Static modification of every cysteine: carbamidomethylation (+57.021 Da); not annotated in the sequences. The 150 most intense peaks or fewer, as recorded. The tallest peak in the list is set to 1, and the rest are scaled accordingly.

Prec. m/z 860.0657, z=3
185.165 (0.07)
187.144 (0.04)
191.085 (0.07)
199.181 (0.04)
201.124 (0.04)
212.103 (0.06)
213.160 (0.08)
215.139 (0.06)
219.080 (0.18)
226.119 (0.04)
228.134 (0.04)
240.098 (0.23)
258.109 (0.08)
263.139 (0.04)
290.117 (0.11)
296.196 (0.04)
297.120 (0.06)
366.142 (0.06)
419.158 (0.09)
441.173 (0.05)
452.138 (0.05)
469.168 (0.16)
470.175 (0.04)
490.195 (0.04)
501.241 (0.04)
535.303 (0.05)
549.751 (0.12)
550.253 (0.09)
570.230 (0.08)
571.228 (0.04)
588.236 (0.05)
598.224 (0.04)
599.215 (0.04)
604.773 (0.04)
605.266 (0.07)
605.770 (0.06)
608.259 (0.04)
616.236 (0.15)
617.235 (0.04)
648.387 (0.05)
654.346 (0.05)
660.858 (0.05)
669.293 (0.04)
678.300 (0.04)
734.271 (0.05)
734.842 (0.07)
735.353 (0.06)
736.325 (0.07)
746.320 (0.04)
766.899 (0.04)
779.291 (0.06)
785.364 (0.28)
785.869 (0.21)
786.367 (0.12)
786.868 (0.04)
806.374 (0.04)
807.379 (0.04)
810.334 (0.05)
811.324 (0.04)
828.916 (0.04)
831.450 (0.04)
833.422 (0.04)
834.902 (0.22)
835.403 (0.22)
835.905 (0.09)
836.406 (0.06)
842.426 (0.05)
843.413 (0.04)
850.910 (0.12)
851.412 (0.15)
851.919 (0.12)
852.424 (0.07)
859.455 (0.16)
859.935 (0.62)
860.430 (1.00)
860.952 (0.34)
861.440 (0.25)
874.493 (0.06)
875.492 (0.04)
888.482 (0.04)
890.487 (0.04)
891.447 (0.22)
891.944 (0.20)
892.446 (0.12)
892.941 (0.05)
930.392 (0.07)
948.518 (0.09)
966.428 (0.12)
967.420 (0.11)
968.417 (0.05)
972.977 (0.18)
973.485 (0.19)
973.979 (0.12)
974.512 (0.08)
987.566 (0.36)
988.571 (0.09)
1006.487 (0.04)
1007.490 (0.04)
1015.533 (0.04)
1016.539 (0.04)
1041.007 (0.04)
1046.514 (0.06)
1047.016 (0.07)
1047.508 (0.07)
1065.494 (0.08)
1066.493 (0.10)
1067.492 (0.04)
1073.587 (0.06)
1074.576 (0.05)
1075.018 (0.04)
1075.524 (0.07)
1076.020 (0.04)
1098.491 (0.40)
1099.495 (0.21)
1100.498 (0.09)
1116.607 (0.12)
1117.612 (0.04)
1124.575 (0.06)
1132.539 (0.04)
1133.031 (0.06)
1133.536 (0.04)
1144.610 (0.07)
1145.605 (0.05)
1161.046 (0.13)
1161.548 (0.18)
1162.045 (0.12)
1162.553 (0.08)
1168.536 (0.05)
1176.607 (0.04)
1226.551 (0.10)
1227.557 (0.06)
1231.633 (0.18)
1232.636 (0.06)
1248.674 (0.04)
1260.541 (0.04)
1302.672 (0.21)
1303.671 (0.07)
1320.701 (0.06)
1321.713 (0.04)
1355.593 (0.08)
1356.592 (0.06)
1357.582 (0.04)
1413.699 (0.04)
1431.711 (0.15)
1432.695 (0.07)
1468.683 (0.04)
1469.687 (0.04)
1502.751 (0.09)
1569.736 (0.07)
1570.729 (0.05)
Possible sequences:
- EQGN[+0.9840]GFYLVTLEQPAGHQCLCR, very high
Mods: deamidation on N4
Theoretical neutral mass: 2577.1740 Da
Intensity explained: 43%
Measured neutral mass: 2577.175 Da
Residues whose order the peaks leave open: E1-Q2, P14-A15, G16-H17, C19-R22
Annotated peaks: internal PAG 226.119 | b2-H2O 240.098 | b2 258.109 | b3-H2O 297.120 | b5-H2O 469.168 | b5-H2O iso1 470.175 | y9^2 549.751 | y9^2 iso1 550.253 | y10-NH3^2 605.266 | y10-NH3^2 iso1 605.770 | y4 608.259 | b6-H2O 616.236 | b6-H2O iso1 617.235 | y11-H2O^2 669.293 | y11^2 678.300 | y12^2 734.842 | y5 736.325 | b7-H2O 779.291 | y13^2 785.364 | y13^2 iso1 785.869 | y13^2 iso2 786.367 | y13^2 iso3 786.868 | y14^2 834.902 | y14^2 iso1 835.403 | y14^2 iso2 835.905 | y14^2 iso3 836.406 | y15^2 891.447 | y15^2 iso1 891.944 | y15^2 iso2 892.446 | y15^2 iso3 892.941 | y7 930.392 | y16^2 972.977 | y16^2 iso1 973.485 | y16^2 iso2 973.979 | y17^2 1046.514 | y17^2 iso1 1047.016 | y17^2 iso2 1047.508 | y18-NH3^2 1066.493 | y18^2 1075.018 | y18^2 iso1 1075.524 | y18^2 iso2 1076.020 | y9 1098.491 | y9 iso1 1099.495 | y9 iso2 1100.498 | y19^2 1132.539 | y19^2 iso1 1133.031 | y19^2 iso2 1133.536 | y20^2 1161.046 | y20^2 iso1 1161.548 | y20^2 iso2 1162.045 | y20^2 iso3 1162.553 | y10 1226.551 | y10 iso1 1227.557 | y11 1355.593 | y11 iso1 1356.592 | y12 1468.683 | y12 iso1 1469.687 | y13 1569.736 | y13 iso1 1570.729

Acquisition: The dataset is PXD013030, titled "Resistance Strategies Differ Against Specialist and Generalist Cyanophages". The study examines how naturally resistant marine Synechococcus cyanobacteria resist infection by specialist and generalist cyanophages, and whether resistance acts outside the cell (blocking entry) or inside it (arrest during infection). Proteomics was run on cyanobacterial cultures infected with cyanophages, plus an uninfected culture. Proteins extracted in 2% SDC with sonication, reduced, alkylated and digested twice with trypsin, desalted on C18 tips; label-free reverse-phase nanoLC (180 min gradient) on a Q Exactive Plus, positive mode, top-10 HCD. Conditions of this sample: organism: Synechococcus; treatment: cyanophage infection. enzyme=trypsin. Ion dissociation was performed by HCD.